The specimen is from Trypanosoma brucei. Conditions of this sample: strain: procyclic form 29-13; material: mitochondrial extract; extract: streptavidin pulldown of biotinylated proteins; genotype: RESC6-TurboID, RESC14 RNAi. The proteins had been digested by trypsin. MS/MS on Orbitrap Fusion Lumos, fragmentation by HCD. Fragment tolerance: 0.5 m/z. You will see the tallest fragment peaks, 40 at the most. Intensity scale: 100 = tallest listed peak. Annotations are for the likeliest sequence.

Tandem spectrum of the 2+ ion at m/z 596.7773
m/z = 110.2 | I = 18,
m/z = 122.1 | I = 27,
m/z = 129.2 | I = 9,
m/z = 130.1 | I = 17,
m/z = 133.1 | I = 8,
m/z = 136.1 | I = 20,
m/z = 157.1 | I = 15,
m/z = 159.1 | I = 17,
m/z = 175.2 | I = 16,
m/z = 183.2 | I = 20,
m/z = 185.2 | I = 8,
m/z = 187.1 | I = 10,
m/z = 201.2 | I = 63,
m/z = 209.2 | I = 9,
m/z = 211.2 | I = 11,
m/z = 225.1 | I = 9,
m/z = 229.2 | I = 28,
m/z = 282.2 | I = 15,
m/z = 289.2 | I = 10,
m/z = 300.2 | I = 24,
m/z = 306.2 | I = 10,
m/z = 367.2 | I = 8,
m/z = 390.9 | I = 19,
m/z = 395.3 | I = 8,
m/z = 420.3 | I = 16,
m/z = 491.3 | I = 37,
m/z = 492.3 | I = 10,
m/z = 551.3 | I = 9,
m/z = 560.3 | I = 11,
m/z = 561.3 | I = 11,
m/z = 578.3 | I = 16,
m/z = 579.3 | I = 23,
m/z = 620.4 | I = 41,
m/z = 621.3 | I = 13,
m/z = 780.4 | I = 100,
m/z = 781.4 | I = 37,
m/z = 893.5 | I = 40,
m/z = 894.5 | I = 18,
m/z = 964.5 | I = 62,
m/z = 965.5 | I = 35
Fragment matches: {"175.2": "y1", "289.2": "y2", "420.3": "y3", "491.3": "y4", "620.4": "y5", "780.4": "y6", "390.9": "y6++", "893.5": "y7", "964.5": "y8", "229.2": "b2", "300.2": "b3", "157.1": "y1-H2O", "211.2": "b2-H2O", "282.2": "b3-H2O", "395.3": "b4-H2O", "201.2": "a2", "492.3": "y4 M+1", "621.3": "y5 M+1", "781.4": "y6 M+1", "894.5": "y7 M+1", "965.5": "y8 M+1"}
Rank 1: EVALC(cam)EAMNR (0.99)
Molecular formula: C47H81N15O17S2 | Theoretical neutral mass: 1191.5376 Da | Intensity explained: 70% | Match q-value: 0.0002 | Source protein: Uncharacterized protein (Tb11.47.0024, Q387C7) | Protein's organism: Trypanosoma brucei | Order taken from the database: E1-V2